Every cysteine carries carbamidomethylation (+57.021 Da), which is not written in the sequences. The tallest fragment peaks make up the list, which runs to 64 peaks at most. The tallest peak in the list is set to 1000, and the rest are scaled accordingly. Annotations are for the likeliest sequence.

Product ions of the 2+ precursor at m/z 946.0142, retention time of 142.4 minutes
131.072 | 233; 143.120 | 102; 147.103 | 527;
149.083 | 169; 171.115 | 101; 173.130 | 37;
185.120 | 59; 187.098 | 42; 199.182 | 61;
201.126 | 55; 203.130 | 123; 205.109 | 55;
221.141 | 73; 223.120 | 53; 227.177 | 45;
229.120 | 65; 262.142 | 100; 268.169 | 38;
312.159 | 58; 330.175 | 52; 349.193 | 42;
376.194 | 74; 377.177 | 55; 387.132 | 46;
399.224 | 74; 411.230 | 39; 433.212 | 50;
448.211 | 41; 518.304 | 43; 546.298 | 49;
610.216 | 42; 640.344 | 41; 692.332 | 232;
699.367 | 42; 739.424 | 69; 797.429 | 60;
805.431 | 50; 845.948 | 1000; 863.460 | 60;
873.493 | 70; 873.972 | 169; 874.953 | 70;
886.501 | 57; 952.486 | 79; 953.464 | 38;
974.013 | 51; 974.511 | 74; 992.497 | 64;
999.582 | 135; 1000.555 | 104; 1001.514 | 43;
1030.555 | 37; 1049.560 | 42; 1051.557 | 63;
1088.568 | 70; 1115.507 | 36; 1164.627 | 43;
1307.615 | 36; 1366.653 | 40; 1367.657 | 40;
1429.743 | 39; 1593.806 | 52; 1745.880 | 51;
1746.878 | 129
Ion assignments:
* 262.142 = y(2)
* 448.211 = y(4)
* 692.332 = y(6)
* 952.486 = y(8)
* 1051.557 = y(9)
* 797.429 = y(14)^2+
* 845.948 = y(15)^2+
* 201.126 = b(2)
* 173.130 = a(2)
First choice: VTPPGFQLVFLPFADDK
Confidence: 99%
Monoisotopic mass: 1889.9927 Da; Intensity explained: 29%; Bonds covered: 7 of 16; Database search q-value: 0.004; Measured neutral mass: 1890.014 Da; Peptide ends: one end was not made by the enzyme

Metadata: The sample comes from Homo sapiens. Experimental condition: strain: HK-2; material: cells; treatment: sodium oxalate. enzyme=trypsin. The peptide ions were fragmented by HCD; the mass spectrometer was Q Exactive.